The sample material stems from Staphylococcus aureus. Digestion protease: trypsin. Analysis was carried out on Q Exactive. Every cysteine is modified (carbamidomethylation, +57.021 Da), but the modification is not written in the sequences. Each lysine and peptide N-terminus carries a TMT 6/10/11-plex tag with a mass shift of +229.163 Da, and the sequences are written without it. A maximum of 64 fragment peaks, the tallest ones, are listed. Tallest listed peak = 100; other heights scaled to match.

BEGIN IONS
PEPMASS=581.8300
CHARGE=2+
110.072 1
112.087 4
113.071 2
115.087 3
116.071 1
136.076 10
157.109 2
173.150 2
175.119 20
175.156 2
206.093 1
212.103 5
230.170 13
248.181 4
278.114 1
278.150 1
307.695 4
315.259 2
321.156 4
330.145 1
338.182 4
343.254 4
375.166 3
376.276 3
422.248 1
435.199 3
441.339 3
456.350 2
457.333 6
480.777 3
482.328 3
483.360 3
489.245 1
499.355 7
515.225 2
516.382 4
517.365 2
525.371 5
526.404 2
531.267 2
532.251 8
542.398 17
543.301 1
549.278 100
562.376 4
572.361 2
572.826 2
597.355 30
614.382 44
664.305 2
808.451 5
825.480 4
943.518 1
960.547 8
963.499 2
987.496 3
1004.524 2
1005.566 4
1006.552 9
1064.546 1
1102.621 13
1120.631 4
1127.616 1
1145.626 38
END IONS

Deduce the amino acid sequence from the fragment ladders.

For precursor m/z 581.8300 and charge 2+: neutral mass 1161.645 Da.

y ladder as read from the C-terminus, with water plus a proton (19.018) as the base:
y1 175.119: +156.101 = R
y2 338.182: +163.063 = Y
y4 549.278: +211.096 = possibly N + P
y5 664.305: +115.027 = D
Mass difference, last y ion to MH+: 498.35 = possibly L/I + R, after taking off the terminal +229.16

We read the b series from the N-terminus, starting from a proton (1.007):
b1 343.254: +342.247 = L/I with the terminal +229.16
b2 499.355: +156.101 = R
b3 614.382: +115.027 = D
b5 825.480: +211.098 = possibly N + P
The whole peptide (MH+ - H2O) lies 319.16 above the last b ion, matching possibly R + Y

Result: LRD[211.098 Da]YR, incomplete where a mass is shown. L is written for L/I.

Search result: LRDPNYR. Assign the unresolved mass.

211.098 Da is PN, whose residues add up to 211.096.
Its calculated mass is 1161.646 Da, and the precursor gives 1161.645.

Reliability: very strong
Identified fragments: 175.119 -> y1; 338.182 -> y2; 549.278 -> y4; 664.305 -> y5; 343.254 -> b1; 499.355 -> b2; 614.382 -> b3; 825.480 -> b5; 157.109 -> y1-18; 321.156 -> y2-17; 435.199 -> y3-17; 531.267 -> y4-18; 532.251 -> y4-17; 482.328 -> b2-17; 597.355 -> b3-17; 808.451 -> b5-17; 315.259 -> a1; 572.826 -> parent-18^2; 212.103 -> PN internal; 278.114 -> NY internal; 375.166 -> PNY internal; 112.087 -> imm R-17; 136.076 -> imm Y; 230.170 -> cleaved tag